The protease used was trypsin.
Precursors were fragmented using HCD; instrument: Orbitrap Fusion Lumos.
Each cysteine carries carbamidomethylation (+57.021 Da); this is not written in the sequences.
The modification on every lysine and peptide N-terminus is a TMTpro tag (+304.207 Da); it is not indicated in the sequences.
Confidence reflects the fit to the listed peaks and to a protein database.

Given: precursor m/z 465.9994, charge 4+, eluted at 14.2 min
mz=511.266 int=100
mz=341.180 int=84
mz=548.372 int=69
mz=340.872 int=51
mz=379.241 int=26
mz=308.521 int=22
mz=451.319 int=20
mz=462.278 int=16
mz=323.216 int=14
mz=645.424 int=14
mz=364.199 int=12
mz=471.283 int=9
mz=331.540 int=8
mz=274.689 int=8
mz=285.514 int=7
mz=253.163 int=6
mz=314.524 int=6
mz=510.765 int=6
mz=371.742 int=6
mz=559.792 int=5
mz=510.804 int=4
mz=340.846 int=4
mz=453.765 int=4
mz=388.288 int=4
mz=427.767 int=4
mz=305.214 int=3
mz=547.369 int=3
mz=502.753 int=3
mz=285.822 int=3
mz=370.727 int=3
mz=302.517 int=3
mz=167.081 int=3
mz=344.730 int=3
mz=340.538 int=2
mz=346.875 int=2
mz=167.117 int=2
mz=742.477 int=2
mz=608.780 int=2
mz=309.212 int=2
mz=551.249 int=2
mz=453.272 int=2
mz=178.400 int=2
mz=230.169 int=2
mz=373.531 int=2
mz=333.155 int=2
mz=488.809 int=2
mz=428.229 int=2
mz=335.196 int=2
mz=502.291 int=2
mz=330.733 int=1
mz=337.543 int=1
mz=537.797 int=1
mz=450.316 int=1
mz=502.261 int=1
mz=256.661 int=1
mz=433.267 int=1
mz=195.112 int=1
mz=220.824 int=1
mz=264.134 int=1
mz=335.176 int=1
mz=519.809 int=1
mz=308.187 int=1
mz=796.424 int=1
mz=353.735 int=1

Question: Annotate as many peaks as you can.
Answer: 167.117 (internal PP-CO); 195.112 (internal PP); 274.689 (y2++); 285.822 (b4+++); 305.214 (cleaved tag); 309.212 (b2++); 323.216 (y3++); 344.730 (b3++); 371.742 (y4++); 379.241 (b4-H3PO4++); 427.767 (b5-H3PO4++); 428.229 (b4++); 451.319 (y1); 511.266 (b6-H3PO4++); 548.372 (y2); 551.249 (b6-H2O++); 559.792 (b7-H3PO4++); 608.780 (b7++); 645.424 (y3); 742.477 (y4)

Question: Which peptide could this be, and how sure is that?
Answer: RRAS[Phospho]PS[Phospho]PPPK
Confidence: 99%